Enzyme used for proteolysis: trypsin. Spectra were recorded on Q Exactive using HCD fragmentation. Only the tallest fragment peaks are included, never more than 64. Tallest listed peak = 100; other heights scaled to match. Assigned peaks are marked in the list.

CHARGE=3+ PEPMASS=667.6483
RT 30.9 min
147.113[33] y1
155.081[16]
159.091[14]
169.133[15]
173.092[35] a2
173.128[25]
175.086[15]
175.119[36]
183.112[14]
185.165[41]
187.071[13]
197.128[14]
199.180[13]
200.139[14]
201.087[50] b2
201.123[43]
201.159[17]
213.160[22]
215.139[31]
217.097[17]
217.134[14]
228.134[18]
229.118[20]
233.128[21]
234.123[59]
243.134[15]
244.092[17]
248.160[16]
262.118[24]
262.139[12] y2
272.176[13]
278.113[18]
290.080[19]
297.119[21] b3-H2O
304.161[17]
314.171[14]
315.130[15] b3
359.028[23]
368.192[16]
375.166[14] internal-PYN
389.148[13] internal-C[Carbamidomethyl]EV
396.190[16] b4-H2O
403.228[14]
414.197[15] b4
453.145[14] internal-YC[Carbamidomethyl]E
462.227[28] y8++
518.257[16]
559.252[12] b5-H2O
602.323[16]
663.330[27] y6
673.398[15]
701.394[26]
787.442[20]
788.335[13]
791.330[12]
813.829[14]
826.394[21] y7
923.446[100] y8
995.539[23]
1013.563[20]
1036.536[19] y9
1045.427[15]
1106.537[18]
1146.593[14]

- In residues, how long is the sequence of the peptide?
  A total of 17 residues.

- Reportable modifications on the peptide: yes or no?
  Yes. On the peptide: carbamidomethylation on C6.

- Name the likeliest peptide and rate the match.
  {"EANVYC[Carbamidomethyl]EVLPYNSSIDK": "almost certain, 99%"}